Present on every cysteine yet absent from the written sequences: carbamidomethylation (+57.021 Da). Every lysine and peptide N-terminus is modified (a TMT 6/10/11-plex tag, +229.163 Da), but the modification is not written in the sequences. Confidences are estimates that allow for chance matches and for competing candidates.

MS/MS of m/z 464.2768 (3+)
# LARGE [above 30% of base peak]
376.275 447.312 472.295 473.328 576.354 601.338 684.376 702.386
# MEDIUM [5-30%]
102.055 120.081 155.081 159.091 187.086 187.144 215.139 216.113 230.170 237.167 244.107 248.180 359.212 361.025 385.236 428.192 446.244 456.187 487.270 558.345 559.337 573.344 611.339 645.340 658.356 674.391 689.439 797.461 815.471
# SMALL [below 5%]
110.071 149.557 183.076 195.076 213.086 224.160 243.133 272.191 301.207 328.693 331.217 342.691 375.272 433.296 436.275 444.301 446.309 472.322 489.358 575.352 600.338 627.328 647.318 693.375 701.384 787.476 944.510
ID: ELETLEAK
Match probability: 0.99
Modified residues: only the fixed ones; Calculated mass: 1389.8121 Da; Mass error: -2.5 ppm; Share of listed intensity explained: 68%; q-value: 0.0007; Organism: Chaetomium thermophilum
Fragment assignments:
y1 +K	376.275
y2 +A	447.312
y2^2	224.160
y3 +E	576.354
y4 +L	689.439
b1 +E	359.212
b2 +L	472.295
b3 +E	601.338
b4 +T	702.386
b5 +L	815.471
b6 +E	944.510
y3-18	558.345
b4-18	684.376
b5-18	797.461
a1	331.217
a2	444.301
a3	573.344
a4	674.391
a5	787.476
int TL-28	187.144
int TL	215.139
int LE	243.133
imm E	102.055
cleaved tag	230.170

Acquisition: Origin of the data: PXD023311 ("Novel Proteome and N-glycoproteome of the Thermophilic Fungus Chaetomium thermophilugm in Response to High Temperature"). The sample originates from Thermochaetoides thermophila. Experimental condition: strain: CGMCC 3.17990; material: mycelium; medium: CCM medium; time: 3 days growth; temperature: 30, 50 and 55 °C mixed in one TMT set; fraction: 5. Digestion protease: trypsin. Tandem mass spectra were obtained on Q Exactive Plus by means of HCD fragmentation.